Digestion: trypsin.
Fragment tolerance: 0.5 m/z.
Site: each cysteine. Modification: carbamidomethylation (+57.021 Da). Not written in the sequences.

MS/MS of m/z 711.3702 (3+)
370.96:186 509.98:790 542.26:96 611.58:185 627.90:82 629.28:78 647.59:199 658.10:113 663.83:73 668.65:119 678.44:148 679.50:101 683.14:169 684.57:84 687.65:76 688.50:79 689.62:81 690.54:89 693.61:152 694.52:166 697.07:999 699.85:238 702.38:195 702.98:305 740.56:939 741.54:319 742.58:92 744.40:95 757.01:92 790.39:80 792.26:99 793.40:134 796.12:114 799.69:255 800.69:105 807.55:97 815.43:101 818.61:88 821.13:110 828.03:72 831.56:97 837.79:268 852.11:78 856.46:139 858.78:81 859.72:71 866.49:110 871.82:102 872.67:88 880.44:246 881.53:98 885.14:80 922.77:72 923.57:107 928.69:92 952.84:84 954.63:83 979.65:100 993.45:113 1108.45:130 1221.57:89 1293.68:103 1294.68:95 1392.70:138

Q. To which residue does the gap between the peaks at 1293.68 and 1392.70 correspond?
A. A residue mass of 99.07, that of valine (V), matches the observed gap of 99.02.

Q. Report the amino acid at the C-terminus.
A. Arginine, symbol R.

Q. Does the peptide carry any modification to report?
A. None.

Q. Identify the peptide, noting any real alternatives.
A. YISSVQENEQDVPLEILR (near certain)

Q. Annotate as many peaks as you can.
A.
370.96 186 y6++
509.98 790 n/a
542.26 96 y9++
611.58 185 n/a
627.90 82 n/a
629.28 78 n/a
647.59 199 b11++
658.10 113 n/a
663.83 73 y11++
668.65 119 n/a
678.44 148 b6
679.50 101 n/a
683.14 169 n/a
684.57 84 n/a
687.65 76 n/a
688.50 79 n/a
689.62 81 n/a
690.54 89 n/a
693.61 152 n/a
694.52 166 n/a
697.07 999 b12++
699.85 238 n/a
702.38 195 n/a
702.98 305 n/a
740.56 939 y6
741.54 319 y6 iso1
742.58 92 n/a
744.40 95 n/a
757.01 92 n/a
790.39 80 b7-NH3
792.26 99 y13++
793.40 134 n/a
796.12 114 n/a
799.69 255 n/a
800.69 105 n/a
807.55 97 b7
815.43 101 n/a
818.61 88 n/a
821.13 110 n/a
828.03 72 n/a
831.56 97 n/a
837.79 268 n/a
852.11 78 n/a
856.46 139 n/a
858.78 81 n/a
859.72 71 n/a
866.49 110 b15++
871.82 102 n/a
872.67 88 n/a
880.44 246 n/a
881.53 98 n/a
885.14 80 y15++
922.77 72 b16++
923.57 107 n/a
928.69 92 y16++
952.84 84 n/a
954.63 83 y8
979.65 100 b17++
993.45 113 n/a
1108.45 130 n/a
1221.57 89 n/a
1293.68 103 b11
1294.68 95 b11 iso1
1392.70 138 b12

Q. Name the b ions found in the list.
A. b6, b7, b11, b12, b15, b16 and b17.

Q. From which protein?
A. KRR1 small subunit processome component homolog (CGI_10024541, K1Q8K9), residues 369 to 386; number of other genes with the same peptide: 1.

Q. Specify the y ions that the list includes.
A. y6, y8, y9, y11, y13, y15 and y16.

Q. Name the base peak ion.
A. The peak at m/z 697.07 belongs to b12++, i.e. the first 12 residues (YISSVQENEQDV), charge 2+.